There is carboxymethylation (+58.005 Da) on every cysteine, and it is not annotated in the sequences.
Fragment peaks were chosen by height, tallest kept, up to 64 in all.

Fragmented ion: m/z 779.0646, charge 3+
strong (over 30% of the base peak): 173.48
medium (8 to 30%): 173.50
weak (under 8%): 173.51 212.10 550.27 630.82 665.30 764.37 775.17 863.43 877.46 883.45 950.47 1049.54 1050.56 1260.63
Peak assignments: y(4) (550.27), y(11)++ (630.82), y(5) (665.30), y(6) (764.37), y(7) (863.43), y(8) (950.47), y(9) (1049.54), y(11) (1260.63)
Matches:
#1 LTGMAFRVPTPNVSVVDLTCR at M+1 (0.50)
#2 LTGMAFRVPTPDVSVVDLTCR (0.40)

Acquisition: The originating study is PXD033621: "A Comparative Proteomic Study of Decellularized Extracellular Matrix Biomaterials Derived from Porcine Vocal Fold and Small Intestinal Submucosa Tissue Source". Source species: Sus scrofa. Enzyme: trypsin. Spectra were acquired on Orbitrap Fusion.